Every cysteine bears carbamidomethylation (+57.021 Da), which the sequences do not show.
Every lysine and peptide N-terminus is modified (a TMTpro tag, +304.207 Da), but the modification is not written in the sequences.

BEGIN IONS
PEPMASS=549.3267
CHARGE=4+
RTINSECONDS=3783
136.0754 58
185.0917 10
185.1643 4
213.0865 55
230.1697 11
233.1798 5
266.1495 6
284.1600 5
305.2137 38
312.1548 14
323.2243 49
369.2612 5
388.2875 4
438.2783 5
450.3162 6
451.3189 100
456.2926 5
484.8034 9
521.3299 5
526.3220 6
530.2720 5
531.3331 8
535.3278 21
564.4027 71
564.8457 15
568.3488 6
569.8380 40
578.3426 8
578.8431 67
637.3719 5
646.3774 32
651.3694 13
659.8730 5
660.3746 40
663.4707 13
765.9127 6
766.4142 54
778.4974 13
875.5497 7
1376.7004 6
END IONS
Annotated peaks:
451.3189,y1
564.4027,y2
578.8431,b6(2+)
136.0754,Y immonium
213.0865,internal-PD
766.4142,b9(2+)
569.8380,b6-H2O(2+)
660.3746,b7(2+)
305.2137,intact tag
535.3278,b5(2+)
312.1548,internal-PDV
663.4707,y3
778.4974,y4
651.3694,b7-H2O(2+)
185.0917,internal-PD-CO
484.8034,b4(2+)
875.5497,y5
526.3220,b5-H2O(2+)
369.2612,b1(2+)
456.2926,b3(2+)
438.2783,y5(2+)
Best match: KSSGTSYPDVLK, probability 99%
Modifications: only the fixed ones
Formula: C80[13C]21H167N17[15N]6O29
Calculated mass: 2193.2827 Da
Precursor mass error: -2.3 ppm
Matched intensity: 77%
Cleavages seen: 10 of 11
Organism: Bos taurus
Order not shown by the fragments: none

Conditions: Source species: Homo sapiens. Digestion enzyme: trypsin. Mass spectrometer Orbitrap Exploris 480, fragmentation HCD.